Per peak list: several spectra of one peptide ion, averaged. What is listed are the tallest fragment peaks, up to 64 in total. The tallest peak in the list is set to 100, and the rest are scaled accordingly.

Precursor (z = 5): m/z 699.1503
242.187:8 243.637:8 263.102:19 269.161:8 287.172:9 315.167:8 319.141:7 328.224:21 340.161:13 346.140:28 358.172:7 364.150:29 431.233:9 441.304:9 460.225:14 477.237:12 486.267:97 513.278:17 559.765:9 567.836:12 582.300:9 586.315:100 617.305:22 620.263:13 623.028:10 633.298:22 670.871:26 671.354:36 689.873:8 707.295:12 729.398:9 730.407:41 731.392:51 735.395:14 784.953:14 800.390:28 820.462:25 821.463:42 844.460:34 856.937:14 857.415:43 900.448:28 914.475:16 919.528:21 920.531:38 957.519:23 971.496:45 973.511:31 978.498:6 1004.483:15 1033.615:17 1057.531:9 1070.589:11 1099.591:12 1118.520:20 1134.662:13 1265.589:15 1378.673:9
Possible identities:
- NRELSAEGFNFIGTGVSGGEEGALKGPSIMPGGQK - 99%
Modified residues: none
Cleavages seen: 18 of 34
Source protein: 6-phosphogluconate dehydrogenase, decarboxylating (gnd, P00350)
Assignments: {"y5": 486.267, "y5^2": 243.637, "y6": 617.305, "y9": 914.475, "y10": 971.496, "y11": 1099.591, "y14^2": 670.871, "y15^2": 735.395, "y18^2": 856.937, "y19^2": 900.448, "y21^2": 978.498, "y23^2": 1057.531, "b4": 513.278, "b6": 671.354, "b7": 800.390, "b8": 857.415, "b9": 1004.483, "b10": 1118.520, "b10^2": 559.765, "b11": 1265.589, "b11^2": 633.298, "b12": 1378.673, "y3-NH3": 315.167, "b5-H2O": 582.300, "internal LK": 242.187, "internal GFN": 319.141, "internal PGGQ": 340.161}

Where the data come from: Organism of origin: Escherichia coli. MS/MS fragmentation: HCD.